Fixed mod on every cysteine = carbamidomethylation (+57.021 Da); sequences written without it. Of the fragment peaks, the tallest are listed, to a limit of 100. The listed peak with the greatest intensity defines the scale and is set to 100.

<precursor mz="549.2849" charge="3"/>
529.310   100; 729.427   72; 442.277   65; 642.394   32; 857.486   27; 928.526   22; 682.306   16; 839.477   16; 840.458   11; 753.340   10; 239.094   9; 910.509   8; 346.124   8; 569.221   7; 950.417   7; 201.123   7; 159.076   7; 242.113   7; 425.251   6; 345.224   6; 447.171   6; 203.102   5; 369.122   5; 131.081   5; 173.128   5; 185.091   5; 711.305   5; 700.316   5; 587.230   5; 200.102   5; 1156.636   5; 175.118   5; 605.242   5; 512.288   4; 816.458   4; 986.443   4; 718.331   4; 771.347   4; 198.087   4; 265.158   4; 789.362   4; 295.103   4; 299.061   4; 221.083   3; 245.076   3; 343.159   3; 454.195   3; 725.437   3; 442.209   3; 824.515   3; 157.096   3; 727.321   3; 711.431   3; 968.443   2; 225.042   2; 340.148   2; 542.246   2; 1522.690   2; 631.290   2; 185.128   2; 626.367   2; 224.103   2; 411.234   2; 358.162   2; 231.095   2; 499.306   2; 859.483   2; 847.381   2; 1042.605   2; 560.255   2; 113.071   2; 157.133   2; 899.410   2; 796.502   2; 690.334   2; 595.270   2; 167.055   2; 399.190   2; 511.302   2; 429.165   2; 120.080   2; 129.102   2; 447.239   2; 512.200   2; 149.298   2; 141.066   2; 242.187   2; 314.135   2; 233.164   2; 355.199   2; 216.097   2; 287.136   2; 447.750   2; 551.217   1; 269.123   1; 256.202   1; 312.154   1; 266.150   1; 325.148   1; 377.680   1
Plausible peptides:
#1 GTTTEDIAQSISPGLR: 0.99
Monoisotopic mass: 1644.8319 Da
Mass error: +0.6 ppm
Matched intensity: 77%
Organism: Staphylococcus aureus
Measured neutral mass: 1644.833 Da
Peak assignments: 529.310 [y5] | 729.427 [y7] | 442.277 [y4] | 642.394 [y6] | 857.486 [y8] | 928.526 [y9] | 839.477 [y8-H2O] | 840.458 [y8-NH3] | 910.509 [y9-H2O] | 346.124 [int(TED)] | 201.123 [int(SI)] | 159.076 [b2] | 242.113 [b3-H2O] | 425.251 [y4-NH3] | 345.224 [y3] | 447.171 [int(TTED)] | 203.102 [int(TT)] | 131.081 [a2] | 173.128 [int(SI-CO)] | 185.091 [int(SP)] | 700.316 [b7-H2O] | 587.230 [b6-H2O] | 200.102 [int(AQ)] | 1156.636 [y11] | 175.118 [y1] | 605.242 [b6] | 512.288 [y5-NH3] | 986.443 [b10-H2O] | 718.331 [b7] | 771.347 [b8-H2O] | 198.087 [int(QS-H2O)] | 265.158 [y5++] | 789.362 [b8] | 245.076 [int(ED)] | 343.159 [b4-H2O] | 157.096 [int(SP-CO)] | 340.148 [int(EDI-H2O)] | 185.128 [int(IA)] | 358.162 [int(EDI)] | 157.133 [int(IA-CO)] | 899.410 [b9-H2O] | 690.334 [a7] | 511.302 [y5-H2O] | 141.066 [b2-H2O] | 355.199 [int(ISPG)] | 216.097 [int(QS)] | 287.136 [int(AQS)] | 269.123 [int(AQS-H2O)]

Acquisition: Derived from Staphylococcus aureus. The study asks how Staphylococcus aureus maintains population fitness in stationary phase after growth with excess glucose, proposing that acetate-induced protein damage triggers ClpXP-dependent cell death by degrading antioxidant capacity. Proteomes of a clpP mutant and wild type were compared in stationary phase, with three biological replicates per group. Peptides were produced with trypsin as the protease. The instrument in this experiment was Orbitrap Fusion Lumos.